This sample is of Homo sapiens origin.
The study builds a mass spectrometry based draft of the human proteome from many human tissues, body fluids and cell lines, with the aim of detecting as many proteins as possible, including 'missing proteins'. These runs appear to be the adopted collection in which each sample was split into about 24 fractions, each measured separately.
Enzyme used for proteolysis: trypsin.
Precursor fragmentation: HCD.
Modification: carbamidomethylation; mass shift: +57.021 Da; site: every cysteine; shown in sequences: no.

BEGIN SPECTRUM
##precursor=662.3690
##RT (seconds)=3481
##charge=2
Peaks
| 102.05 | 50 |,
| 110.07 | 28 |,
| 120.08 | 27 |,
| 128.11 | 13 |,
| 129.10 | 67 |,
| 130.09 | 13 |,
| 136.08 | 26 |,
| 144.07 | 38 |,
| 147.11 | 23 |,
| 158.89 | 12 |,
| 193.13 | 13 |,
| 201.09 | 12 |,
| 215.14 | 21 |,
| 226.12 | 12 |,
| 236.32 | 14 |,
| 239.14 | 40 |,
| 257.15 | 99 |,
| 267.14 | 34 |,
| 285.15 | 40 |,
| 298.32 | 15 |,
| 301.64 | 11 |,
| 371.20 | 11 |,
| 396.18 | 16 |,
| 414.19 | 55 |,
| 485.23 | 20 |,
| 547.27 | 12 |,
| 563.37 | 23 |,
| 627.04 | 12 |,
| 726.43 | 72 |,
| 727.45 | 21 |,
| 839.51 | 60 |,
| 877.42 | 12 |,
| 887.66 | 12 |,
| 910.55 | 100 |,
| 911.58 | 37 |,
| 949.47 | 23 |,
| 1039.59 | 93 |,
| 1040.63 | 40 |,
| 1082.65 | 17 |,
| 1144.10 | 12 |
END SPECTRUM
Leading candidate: [Acetyl]-ELEALYFLRK
Confidence in the match: secure
Other contenders: nothing close
Modified residues: acetylation on the N-terminus; Mass error: +0.0 ppm; Bonds covered: 6 of 9; Protein: Electron transfer flavoprotein regulatory factor 1 (ETFRF1, Q6IPR1); Residues the ladder does not order: E1-L2, F7-R9
Ions assigned: 147.11 y1 +K; 563.37 y4 +FLR; 726.43 y5 +Y; 839.51 y6 +L; 910.55 y7 +A; 1039.59 y8 +E; 285.15 b2 +[Acetyl]-EL; 414.19 b3 +E; 485.23 b4 +A; 129.10 y1-H2O; 130.09 y1-NH3; 267.14 b2-H2O; 396.18 b3-H2O; 144.07 a1; 257.15 a2; 201.09 int(EA); 102.05 Imm-E; 120.08 Imm-F; 136.08 Imm-Y